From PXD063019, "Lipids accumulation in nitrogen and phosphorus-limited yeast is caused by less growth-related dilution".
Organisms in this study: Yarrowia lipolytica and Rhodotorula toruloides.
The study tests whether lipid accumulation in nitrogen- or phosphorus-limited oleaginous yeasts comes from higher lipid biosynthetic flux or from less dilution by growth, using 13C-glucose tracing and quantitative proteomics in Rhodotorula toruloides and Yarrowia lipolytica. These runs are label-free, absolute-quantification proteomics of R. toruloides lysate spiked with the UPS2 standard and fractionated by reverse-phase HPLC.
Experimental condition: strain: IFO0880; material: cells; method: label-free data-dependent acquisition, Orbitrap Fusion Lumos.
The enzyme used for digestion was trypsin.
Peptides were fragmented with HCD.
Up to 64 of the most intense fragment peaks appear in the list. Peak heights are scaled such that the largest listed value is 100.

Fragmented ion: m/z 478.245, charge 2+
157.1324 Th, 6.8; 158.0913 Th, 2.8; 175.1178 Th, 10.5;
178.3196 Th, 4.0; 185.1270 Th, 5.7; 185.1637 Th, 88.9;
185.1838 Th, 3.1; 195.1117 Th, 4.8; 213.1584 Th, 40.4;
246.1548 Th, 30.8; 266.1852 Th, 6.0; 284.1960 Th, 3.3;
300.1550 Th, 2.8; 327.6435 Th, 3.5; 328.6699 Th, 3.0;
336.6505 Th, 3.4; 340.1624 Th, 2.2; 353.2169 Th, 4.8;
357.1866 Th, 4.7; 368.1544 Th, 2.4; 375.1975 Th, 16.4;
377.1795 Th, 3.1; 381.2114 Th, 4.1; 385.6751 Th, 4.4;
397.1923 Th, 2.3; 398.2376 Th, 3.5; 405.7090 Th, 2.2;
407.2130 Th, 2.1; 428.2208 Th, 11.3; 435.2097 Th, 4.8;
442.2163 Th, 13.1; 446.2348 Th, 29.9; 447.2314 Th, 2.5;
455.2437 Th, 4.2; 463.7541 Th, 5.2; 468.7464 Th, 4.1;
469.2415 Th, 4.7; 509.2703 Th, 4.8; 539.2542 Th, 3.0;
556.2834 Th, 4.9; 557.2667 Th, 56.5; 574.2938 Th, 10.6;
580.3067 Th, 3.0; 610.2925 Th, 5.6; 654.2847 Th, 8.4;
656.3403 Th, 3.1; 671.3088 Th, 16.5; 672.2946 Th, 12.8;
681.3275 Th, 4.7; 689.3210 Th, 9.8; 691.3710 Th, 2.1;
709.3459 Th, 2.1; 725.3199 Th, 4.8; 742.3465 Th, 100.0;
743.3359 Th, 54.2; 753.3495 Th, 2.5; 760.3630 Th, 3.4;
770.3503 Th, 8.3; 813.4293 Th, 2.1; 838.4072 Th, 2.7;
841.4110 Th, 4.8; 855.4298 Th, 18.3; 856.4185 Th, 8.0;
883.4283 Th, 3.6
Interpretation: VLADQ[Ammonia-loss]AEAR
Estimated confidence: fair
Competing matches: none found
Neutral mass: 954.475 Da
Peak identities: 157.1324 [LA-CO internal], 158.0913 [y1-NH3], 175.1178 [y1], 185.1270 [LA internal], 185.1637 [a2], 213.1584 [b2], 246.1548 [y2], 266.1852 [b3-H2O], 284.1960 [b3], 300.1550 [LAD internal], 327.6435 [y6-H2O^2], 336.6505 [y6^2], 357.1866 [y3-H2O], 375.1975 [y3], 381.2114 [b4-H2O], 428.2208 [y4-H2O], 446.2348 [y4], 469.2415 [parent-H2O^2], 539.2542 [y5-H2O], 557.2667 [y5], 654.2847 [y6-H2O], 672.2946 [y6], 725.3199 [y7-H2O], 743.3359 [y7], 838.4072 [y8-H2O], 856.4185 [y8]